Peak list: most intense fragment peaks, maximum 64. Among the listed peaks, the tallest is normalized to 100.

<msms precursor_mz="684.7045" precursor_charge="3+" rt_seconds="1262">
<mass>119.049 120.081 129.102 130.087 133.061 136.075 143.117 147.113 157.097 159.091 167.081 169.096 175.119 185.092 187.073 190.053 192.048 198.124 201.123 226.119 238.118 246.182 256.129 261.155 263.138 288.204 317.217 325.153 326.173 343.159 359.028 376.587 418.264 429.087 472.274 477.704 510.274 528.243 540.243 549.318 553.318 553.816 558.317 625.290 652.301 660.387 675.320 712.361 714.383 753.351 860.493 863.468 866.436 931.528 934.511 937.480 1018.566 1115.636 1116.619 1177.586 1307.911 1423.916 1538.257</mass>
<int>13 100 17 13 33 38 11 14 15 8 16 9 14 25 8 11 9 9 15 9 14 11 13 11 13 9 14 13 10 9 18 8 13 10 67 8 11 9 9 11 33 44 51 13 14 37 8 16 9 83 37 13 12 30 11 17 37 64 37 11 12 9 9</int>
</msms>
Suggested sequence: APPPFAD[+57.0215]LAPSASILETGIK
Reliability: low, 55%
Alternative assignments: [+57.0215]-APPPFADLAPSASILETGIK - very low, 15%
Observed mass: 2051.092 Da
Assignments (best match): 147.113 y1; 317.217 y3; 418.264 y4; 660.387 y6; 860.493 y8; 931.528 y9; 1018.566 y10; 1115.636 y11; 558.317 y11^2; 169.096 b2; 510.274 b5; 753.351 b7; 866.436 b8; 937.480 b9; 129.102 y1-H2O; 130.087 y1-NH3; 201.123 y4-NH3^2; 549.318 y11-H2O^2; 157.097 PS-CO internal; 167.081 PS-H2O internal; 185.092 PS internal; 238.118 APS-H2O internal; 256.129 APS internal; 343.159 PSAS internal; 120.081 immonium F

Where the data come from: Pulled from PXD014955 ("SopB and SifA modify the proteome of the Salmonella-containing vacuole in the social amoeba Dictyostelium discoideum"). Species in the dataset: Dictyostelium discoideum and Salmonella enterica subsp. enterica serovar Typhimurium str. 14028S. The sample: fraction: gel slice 7. Proteolytic enzyme: trypsin. Acquired on Q Exactive with HCD.